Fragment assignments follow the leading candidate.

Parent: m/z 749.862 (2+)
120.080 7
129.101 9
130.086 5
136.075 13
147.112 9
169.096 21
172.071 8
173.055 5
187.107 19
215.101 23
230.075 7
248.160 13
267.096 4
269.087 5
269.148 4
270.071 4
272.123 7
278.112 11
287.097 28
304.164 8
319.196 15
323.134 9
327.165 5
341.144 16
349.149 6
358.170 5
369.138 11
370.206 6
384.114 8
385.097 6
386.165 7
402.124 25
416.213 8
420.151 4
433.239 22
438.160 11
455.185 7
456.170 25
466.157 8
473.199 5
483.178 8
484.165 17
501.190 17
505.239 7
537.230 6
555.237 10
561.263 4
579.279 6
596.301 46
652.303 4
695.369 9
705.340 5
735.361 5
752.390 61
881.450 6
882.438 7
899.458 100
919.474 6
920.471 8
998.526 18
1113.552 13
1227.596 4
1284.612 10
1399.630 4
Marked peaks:
ion	m/z
y1+ +K	147.112
y2+ +T	248.160
y3+ +A	319.196
y4+ +N	433.239
y5+ +Y	596.301
y6+ +V	695.369
y7+ +G	752.390
y8+ +F	899.458
y9+ +V	998.526
y10+ +D	1113.552
y11+ +N	1227.596
y12+ +G	1284.612
y13+ +D	1399.630
b2+ +VD	215.101
b3+ +G	272.123
b4+ +N	386.165
b5+ +D	501.190
y1-H2O+	129.101
y1-NH3+	130.086
y4-NH3+	416.213
y5-NH3+	579.279
y7-NH3+	735.361
y8-H2O+	881.450
y8-NH3+	882.438
b4-NH3+	369.138
b5-H2O+	483.178
b5-NH3+	484.165
a2+	187.107
a4+	358.170
a5+	473.199
int GN	172.071
int DG	173.055
int ND	230.075
int YN	278.112
int DGN	287.097
int VFG	304.164
int YNA	349.149
int DGND	402.124
immonium F	120.080
immonium Y	136.075
Match: VDGNDVFGVYNATK - secure, 99%
PTMs: none
Molecular formula: C66H99N17O23
Monoisotopic mass: 1497.7100 Da
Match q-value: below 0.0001
Protein: 2-oxoisovalerate dehydrogenase subunit alpha (MEDL_18244, A0A8S3R720)
Location: 281-294
Precursor neutral mass: 1497.709 Da
Order not fixed by the main ion series: none

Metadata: The sample comes from Mytilus edulis. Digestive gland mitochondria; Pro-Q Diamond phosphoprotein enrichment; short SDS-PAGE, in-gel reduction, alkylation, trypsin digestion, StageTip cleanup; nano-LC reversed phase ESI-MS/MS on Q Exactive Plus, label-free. Conditions of this sample: material: digestive gland mitochondria; extract: phosphoprotein enrichment; treatment: normoxic control. Digestion was done with trypsin.